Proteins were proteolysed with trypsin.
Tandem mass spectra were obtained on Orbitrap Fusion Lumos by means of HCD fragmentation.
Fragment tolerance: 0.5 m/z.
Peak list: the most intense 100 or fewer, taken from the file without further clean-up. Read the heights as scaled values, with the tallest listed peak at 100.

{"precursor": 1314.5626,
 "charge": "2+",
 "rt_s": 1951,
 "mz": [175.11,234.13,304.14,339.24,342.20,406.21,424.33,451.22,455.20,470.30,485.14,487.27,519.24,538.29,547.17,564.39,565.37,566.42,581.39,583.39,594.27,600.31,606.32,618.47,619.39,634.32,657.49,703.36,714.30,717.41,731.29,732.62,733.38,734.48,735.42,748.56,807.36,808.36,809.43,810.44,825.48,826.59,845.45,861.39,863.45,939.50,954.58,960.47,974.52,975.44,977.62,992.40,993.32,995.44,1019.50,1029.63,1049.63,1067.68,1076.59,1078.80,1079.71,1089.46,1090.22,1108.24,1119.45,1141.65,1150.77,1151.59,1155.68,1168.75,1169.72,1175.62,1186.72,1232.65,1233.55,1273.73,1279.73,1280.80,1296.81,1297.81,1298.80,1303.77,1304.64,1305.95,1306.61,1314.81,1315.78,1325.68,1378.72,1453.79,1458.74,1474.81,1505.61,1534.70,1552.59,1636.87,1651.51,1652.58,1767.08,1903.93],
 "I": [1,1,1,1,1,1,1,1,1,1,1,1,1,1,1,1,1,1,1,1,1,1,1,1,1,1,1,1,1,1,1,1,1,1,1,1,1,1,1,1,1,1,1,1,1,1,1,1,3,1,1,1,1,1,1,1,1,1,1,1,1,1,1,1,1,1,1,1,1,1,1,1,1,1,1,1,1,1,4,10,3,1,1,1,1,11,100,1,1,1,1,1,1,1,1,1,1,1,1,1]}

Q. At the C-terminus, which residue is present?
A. Lysine (K).

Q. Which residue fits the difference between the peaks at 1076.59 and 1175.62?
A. The spacing of 99.03 matches valine (V), whose residue mass is 99.07.

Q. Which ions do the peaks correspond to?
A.
mz,ion
234.13,y2+
406.21,y4+
519.24,y5+
606.32,y6+
735.42,y7+
977.62,y9+
1076.59,y10+
1175.62,y11+
1232.65,y12+
1303.77,y13+
1636.87,y16+
992.40,b8+
1552.59,b14+
717.41,y7-H2O+
960.47,y9-NH3+
974.52,b8-H2O+
1534.70,b14-H2O+
993.32,b8+ iso1
1233.55,y12+ iso1

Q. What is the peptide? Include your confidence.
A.
#1 EGNDFYHEMSDAGVVNQESLGDSK, 99%

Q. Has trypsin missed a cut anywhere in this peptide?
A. None were missed.